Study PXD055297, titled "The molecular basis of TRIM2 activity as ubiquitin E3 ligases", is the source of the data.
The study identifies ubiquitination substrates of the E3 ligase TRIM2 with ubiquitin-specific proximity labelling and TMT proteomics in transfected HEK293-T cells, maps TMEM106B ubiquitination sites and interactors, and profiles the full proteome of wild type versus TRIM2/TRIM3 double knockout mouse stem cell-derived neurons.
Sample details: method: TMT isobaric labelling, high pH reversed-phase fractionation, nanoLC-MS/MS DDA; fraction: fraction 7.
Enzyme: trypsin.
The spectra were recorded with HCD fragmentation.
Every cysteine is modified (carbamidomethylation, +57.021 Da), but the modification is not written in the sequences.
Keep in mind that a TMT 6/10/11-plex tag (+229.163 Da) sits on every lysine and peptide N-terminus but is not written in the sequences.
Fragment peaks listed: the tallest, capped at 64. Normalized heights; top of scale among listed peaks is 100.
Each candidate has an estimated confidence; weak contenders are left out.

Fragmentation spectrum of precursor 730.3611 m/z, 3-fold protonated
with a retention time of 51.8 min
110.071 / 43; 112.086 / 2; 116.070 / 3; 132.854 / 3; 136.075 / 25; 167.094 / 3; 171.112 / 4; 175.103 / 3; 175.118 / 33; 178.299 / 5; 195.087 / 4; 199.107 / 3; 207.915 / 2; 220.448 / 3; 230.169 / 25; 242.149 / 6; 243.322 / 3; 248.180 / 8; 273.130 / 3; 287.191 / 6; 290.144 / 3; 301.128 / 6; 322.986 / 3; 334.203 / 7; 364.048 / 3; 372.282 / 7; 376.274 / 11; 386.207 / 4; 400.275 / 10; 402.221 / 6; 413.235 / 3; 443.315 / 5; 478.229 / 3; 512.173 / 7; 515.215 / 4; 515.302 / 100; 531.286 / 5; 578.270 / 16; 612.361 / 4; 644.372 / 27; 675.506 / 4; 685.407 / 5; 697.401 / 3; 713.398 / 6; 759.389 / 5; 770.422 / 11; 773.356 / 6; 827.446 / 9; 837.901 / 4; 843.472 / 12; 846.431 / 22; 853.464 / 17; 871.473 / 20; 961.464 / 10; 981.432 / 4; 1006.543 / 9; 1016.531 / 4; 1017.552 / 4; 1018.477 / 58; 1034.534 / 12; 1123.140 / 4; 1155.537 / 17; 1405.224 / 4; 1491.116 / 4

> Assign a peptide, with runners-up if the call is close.
- GIDPTGTYHGDSDLQLDR - 99%

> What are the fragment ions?
immonium H 110.07
immonium R-17 112.09
immonium Y 136.08
internal-HG-28 167.09
internal-PT-28 171.11
y1 175.12
internal-HG 195.09
internal-PT 199.11
cleaved tag 230.17
internal-LQ 242.15
b1 287.19
y2 290.14
internal-YH 301.13
a2 372.28
y3-17 386.21
b2 400.28
b3 515.30
y4 531.29
y10^2 578.27
b4 612.36
y5 644.37
a5 685.41
b5 713.40
y6 759.39
b6 770.42
b13^2 773.36
y15^2 837.90
a7 843.47
y7 846.43
b7-18 853.46
b7 871.47
y8 961.46
a8 1006.54
b8-18 1016.53
y9 1018.48
b8 1034.53
y10 1155.54

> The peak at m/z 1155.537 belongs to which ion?
m/z 1155.537, ion y10, the last 10 residues (HGDSDLQLDR), charge 1+.

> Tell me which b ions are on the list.
b1, b2, b3, b4, b5, b6, b7, b8 and b13.

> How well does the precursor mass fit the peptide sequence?
Against the calculated m/z of 730.3606, the error is +0.7 ppm.